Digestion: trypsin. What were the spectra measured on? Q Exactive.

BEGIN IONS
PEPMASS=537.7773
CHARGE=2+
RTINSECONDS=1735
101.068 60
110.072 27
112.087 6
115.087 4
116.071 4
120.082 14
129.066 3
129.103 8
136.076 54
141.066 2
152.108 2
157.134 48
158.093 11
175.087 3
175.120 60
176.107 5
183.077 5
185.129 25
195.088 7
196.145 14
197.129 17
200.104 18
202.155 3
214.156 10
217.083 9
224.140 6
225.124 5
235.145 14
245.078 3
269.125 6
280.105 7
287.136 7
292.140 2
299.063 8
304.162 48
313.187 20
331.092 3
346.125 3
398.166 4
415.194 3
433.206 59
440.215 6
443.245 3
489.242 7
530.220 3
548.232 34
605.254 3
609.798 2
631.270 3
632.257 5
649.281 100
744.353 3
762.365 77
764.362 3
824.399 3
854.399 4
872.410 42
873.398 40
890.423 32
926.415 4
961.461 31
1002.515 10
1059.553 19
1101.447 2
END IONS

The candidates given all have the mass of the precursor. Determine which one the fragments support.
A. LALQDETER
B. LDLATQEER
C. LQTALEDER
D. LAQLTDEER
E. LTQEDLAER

LAQLTDEER, candidate D.

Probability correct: 0.99
Annotated peaks: imm(R-17) at 112.09; a2 at 157.13; y1-17 at 158.09; y1 at 175.12; b2 at 185.13; int(AQ) at 200.10; int(TD) at 217.08; int(DE) at 245.08; y2-17 at 287.14; y2 at 304.16; b3 at 313.19; int(TDE) at 346.13; y3-18 at 415.19; y3 at 433.21; y4-18 at 530.22; y4 at 548.23; y5-18 at 631.27; y5-17 at 632.26; y5 at 649.28; y6-18 at 744.35; y6 at 762.37; y7-18 at 872.41; y7-17 at 873.40; y7 at 890.42; y8 at 961.46